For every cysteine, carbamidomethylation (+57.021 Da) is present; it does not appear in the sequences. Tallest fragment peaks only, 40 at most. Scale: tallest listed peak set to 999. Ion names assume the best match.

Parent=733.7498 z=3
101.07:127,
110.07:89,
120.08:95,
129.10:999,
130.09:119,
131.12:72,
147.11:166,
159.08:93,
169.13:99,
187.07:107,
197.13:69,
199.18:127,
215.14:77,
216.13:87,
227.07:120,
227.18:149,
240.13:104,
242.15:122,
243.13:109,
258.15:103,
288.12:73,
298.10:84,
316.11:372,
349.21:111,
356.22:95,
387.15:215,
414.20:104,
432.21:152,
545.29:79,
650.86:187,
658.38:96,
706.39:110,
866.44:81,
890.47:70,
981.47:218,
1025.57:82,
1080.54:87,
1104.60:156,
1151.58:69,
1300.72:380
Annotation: y1 +K = 147.11, y7 = 890.47, y9 +TI = 1104.60, y11 +PV = 1300.72, y11^2 = 650.86, b4 = 432.21, b5 +L = 545.29, b6 +L = 658.38, y1-H2O = 129.10, y1-NH3 = 130.09, y2-H2O = 258.15, y12-NH3^2 = 706.39, b4-H2O = 414.20, ELL internal = 356.22, immonium Q = 101.07
Best match: SSKELLLQPVTISRNEKEK
Confidence in the match: strong
Mods: none
Monoisotopic mass: 2198.2270 Da
Error: +0.2 ppm
Cleavages seen: 7 of 18
From protein: Actin-related protein 2/3 complex subunit 4 (ARPC4, P59998)
Position in protein: 42-60

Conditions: Sample origin: Homo sapiens. The sample: material: peripheral blood mononuclear cells; treatment: untreated control; extract: cytoplasmic proteins; method: LC-MS/MS, Q Exactive. Proteolytic enzyme: trypsin. These are HCD spectra.